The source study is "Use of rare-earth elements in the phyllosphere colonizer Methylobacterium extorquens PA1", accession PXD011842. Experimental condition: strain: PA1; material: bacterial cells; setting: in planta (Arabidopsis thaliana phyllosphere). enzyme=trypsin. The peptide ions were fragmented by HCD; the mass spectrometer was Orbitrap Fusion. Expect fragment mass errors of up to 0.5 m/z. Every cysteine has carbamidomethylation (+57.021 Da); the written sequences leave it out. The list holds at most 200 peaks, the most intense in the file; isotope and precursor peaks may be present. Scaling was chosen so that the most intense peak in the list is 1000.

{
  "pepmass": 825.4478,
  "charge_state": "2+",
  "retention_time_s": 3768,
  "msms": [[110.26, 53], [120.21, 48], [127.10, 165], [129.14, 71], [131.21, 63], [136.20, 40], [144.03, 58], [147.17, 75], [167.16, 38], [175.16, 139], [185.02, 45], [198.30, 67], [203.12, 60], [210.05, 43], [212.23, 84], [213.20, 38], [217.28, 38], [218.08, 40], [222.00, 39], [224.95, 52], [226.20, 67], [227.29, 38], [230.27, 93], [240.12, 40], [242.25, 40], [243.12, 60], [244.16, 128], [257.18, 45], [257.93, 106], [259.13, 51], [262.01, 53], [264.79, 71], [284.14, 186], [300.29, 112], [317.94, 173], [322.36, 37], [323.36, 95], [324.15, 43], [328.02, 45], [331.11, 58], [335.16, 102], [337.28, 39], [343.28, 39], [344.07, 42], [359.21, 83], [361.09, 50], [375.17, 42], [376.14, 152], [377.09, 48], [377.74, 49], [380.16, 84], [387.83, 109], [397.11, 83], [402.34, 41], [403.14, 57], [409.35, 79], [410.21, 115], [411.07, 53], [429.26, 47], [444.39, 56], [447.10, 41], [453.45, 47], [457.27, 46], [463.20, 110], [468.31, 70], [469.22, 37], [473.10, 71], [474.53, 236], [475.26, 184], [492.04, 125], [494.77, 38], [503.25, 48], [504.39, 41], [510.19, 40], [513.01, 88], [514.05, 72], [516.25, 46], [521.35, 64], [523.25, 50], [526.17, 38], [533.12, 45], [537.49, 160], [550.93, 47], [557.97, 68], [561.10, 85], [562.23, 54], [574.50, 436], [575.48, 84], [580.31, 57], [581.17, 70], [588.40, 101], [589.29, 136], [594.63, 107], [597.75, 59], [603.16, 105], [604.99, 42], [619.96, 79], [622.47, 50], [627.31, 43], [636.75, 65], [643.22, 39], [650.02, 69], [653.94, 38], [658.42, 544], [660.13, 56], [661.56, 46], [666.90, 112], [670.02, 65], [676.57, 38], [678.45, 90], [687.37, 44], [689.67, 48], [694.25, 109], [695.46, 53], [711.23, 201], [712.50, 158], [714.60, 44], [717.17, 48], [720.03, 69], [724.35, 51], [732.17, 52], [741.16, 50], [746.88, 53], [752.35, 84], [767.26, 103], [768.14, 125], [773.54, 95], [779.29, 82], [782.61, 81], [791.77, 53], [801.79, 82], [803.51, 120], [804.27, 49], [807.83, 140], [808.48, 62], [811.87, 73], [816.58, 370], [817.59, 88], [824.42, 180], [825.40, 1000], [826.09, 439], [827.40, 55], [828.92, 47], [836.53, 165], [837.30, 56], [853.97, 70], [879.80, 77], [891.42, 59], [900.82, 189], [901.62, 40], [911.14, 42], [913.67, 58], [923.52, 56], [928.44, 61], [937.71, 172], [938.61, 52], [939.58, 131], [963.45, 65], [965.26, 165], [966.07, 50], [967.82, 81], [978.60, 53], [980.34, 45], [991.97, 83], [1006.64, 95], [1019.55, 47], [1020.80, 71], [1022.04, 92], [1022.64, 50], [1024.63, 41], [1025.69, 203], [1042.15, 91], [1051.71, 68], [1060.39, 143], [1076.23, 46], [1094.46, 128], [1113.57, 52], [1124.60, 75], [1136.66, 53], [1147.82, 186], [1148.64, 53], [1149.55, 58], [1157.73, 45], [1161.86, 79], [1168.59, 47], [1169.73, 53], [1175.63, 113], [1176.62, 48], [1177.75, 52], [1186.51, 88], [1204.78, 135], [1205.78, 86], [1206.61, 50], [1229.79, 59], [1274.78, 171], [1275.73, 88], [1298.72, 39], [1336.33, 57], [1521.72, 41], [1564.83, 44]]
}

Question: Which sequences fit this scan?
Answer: DSDQGPILLHVVTQK, 0.99

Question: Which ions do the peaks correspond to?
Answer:
- y1, 147.17
- a2, 175.16
- b2-H2O, 185.02
- b2, 203.12
- b3, 317.94
- y3, 376.14
- y3 M+1, 377.09
- y4, 475.26
- b5, 503.25
- y5 or y10++, 574.50
- y6, 711.23
- parent-H2O++, 816.58
- y8, 937.71
- y8 M+1, 938.61
- y10, 1147.82
- y10 M+1, 1148.64
- b11, 1175.63
- b11 M+1, 1176.62
- y11, 1204.78
- y11 M+1, 1205.78
- b12, 1274.78
- b12 M+1, 1275.73

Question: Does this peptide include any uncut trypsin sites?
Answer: No.

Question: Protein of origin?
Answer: 1-deoxy-D-xylulose-5-phosphate synthase (dxs, A0A2N9ATQ0), residues 285 to 299.

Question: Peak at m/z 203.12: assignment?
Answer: Identity of m/z 203.12: b2 - the first 2 residues (DS), charge 1+.

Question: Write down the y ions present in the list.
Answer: y1, y3, y4, y6, y8, y10 and y11.